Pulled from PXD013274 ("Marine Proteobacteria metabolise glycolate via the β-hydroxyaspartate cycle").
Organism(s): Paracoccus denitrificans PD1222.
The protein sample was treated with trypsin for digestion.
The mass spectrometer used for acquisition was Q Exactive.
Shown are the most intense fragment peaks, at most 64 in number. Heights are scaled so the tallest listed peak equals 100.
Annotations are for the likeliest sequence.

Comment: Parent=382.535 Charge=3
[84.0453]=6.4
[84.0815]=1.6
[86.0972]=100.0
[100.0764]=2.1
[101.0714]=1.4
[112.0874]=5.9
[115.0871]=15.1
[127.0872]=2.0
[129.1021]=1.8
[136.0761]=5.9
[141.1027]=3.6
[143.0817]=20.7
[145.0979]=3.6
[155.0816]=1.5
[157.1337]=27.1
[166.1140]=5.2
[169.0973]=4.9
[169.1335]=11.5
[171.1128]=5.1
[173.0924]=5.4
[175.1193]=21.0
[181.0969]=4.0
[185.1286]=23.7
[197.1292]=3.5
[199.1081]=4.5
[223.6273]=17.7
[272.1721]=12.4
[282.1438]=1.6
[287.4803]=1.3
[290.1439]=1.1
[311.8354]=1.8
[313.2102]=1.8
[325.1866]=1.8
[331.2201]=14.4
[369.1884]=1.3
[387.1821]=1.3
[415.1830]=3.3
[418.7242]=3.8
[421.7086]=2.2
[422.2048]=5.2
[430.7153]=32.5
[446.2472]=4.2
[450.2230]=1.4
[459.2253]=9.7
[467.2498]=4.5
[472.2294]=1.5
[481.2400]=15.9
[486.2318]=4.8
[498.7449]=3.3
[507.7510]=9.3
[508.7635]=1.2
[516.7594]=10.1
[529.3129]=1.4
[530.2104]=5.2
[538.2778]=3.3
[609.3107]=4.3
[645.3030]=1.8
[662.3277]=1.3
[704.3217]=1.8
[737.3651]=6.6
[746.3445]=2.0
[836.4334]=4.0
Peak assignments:
  86.0972 imm L/I
  430.7153 y7++
  157.1337 a2
  185.1286 b2
  175.1193 y1
  223.6273 y3++
  481.2400 y8++
  331.2201 y2
  516.7594 y9++
  507.7510 y9-H2O++
  112.0874 imm R-NH3
  173.0924 AT internal
  422.2048 y7-NH3++
  530.2104 PTTDD internal
  166.1140 y2++
  171.1128 TP-CO internal
  199.1081 TP internal
  446.2472 y3
  181.0969 TP-H2O internal
  145.0979 AT-CO internal
  415.1830 PTTD internal
  421.7086 y7-H2O++
  746.3445 y6-NH3
  313.2102 y2-H2O
  155.0816 AT-H2O internal
  472.2294 y8-H2O++
  662.3277 y5
  287.4803 y7+++
Assignment: LATPTTDDRR
P(correct): 99%
PTMs: none; Formula: C46H80N16O18; Bonds covered: 7 of 9; Protein's organism: Paracoccus denitrificans; Neutral mass: 1144.583 Da; Residues whose order the peaks leave open: P4-T5, T6-D7